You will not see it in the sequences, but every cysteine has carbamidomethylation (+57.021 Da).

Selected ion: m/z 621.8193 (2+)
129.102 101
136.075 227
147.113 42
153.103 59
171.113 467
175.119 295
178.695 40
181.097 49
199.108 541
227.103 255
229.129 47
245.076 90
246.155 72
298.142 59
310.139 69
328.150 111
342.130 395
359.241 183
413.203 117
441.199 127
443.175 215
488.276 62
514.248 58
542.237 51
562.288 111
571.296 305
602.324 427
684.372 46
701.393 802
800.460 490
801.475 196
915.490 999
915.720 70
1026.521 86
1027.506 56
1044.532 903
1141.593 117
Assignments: 175.12 = y1 | 246.16 = y2 | 359.24 = y3 | 488.28 = y4 | 602.32 = y5 | 701.39 = y6 | 800.46 = y7 | 915.49 = y8 | 1044.53 = y9 | 1141.59 = y10 | 571.30 = y10++ | 199.11 = b2 | 328.15 = b3 | 443.18 = b4 | 229.13 = y2-NH3 | 684.37 = y6-NH3 | 1026.52 = y9-H2O | 1027.51 = y9-NH3 | 562.29 = y10-H2O++ | 181.10 = b2-H2O | 310.14 = b3-H2O | 171.11 = a2 | 227.10 = internal PE | 245.08 = internal ED | 342.13 = internal PED | 441.20 = internal PEDV
ID: TPEDVVNELAR
P(correct): 99%
Chemical formula: C52H87N15O20
Precursor mass error: -0.9 ppm
Cleavages seen: 10 of 10
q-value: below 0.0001

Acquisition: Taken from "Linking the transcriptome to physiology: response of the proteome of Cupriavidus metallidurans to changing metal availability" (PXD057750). Sample origin: Cupriavidus metallidurans CH34. Recorded for this sample: medium: Tris-buffered mineral salt medium with sodium gluconate. Digest: trypsin. The measurements used Orbitrap Exploris 480 as the mass spectrometer and HCD for fragmentation.